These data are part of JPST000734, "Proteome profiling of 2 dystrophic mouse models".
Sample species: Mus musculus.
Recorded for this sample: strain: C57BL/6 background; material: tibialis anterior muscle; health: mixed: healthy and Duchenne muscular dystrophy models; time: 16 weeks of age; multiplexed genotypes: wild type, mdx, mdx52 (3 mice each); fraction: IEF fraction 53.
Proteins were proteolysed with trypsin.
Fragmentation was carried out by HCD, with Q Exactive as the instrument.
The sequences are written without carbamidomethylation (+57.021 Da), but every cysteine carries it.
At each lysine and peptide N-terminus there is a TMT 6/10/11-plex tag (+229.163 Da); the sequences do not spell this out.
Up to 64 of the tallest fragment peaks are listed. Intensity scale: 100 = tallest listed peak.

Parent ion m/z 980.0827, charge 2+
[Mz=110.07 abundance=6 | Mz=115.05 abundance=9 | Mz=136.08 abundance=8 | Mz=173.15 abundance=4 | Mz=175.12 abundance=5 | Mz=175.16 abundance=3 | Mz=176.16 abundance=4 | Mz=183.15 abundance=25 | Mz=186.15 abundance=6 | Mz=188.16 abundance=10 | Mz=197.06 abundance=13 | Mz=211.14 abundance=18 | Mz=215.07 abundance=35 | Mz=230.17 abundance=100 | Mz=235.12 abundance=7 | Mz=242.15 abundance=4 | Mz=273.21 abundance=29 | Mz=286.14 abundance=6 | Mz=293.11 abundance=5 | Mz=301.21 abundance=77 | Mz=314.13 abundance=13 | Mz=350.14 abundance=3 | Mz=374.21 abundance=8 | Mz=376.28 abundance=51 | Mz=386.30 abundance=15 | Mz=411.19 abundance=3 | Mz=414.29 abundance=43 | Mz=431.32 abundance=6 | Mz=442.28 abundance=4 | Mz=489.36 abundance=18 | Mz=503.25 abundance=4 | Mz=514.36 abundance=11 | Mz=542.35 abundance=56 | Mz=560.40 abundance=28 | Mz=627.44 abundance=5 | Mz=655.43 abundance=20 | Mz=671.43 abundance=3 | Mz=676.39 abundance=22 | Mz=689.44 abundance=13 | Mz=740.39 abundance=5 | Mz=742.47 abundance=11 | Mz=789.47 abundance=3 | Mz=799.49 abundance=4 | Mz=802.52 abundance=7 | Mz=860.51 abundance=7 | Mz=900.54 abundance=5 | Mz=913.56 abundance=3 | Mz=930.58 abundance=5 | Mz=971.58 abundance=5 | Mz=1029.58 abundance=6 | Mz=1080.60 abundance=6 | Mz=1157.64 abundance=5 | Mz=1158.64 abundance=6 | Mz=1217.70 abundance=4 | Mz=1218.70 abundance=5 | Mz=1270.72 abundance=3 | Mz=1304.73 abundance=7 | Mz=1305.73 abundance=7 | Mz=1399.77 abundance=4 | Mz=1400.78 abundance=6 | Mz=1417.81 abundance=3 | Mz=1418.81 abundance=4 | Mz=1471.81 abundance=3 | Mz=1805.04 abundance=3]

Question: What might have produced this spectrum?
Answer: AIQLSGTEQLEALK - 99%

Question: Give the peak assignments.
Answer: [(376.28, "y1"), (489.36, "y2"), (560.40, "y3"), (689.44, "y4"), (802.52, "y5"), (930.58, "y6"), (1217.70, "y9"), (1304.73, "y10"), (1417.81, "y11"), (301.21, "b1"), (414.29, "b2"), (542.35, "b3"), (655.43, "b4"), (742.47, "b5"), (799.49, "b6"), (900.54, "b7"), (1029.58, "b8"), (1157.64, "b9"), (1270.72, "b10"), (1399.77, "b11"), (671.43, "y4-H2O"), (913.56, "y6-NH3"), (1400.78, "y11-NH3"), (273.21, "a1"), (386.30, "a2"), (514.36, "a3"), (627.44, "a4"), (242.15, "int. IQ"), (230.17, "intact tag"), (1158.64, "b9 M+1"), (1218.70, "y9 M+1"), (1305.73, "y10 M+1"), (1418.81, "y11 M+1")]